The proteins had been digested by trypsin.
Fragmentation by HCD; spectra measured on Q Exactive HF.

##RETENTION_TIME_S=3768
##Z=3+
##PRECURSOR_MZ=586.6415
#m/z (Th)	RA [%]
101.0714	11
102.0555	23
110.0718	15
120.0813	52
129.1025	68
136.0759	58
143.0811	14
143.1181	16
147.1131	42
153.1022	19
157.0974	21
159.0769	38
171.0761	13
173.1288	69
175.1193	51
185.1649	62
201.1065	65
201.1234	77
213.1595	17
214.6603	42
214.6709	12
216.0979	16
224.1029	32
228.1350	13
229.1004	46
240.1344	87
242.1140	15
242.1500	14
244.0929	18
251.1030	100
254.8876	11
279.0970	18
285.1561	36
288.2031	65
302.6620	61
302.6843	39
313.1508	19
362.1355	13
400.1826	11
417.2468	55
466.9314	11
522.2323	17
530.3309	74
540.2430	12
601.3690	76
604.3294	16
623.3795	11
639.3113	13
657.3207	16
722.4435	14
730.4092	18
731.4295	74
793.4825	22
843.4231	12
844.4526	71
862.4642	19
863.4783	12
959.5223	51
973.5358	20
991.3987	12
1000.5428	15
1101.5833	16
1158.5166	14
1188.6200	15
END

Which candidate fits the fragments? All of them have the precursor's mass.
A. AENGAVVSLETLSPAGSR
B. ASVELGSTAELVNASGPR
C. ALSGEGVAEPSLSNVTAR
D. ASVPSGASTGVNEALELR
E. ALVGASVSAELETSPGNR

The answer is D. Matched fragment ions of the b and y series: 1 for A, 2 for B, 1 for C, 12 for D and 1 for E.

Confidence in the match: 99%
Annotation:
240.1344  b3-H2O+
601.3690  y5+
530.3309  y4+
844.4526  y7+
288.2031  y2+
417.2468  y3+
175.1193  y1+
159.0769  b2+
224.1029  PSG-H2O internal
102.0555  imm E
313.1508  PSGA internal
730.4092  y6+
216.0979  SGA internal
657.3207  b8+
1101.5833  y10+
1188.6200  y11+
242.1140  PSG internal
1000.5428  y9+
639.3113  b8-H2O+
400.1826  GVNE internal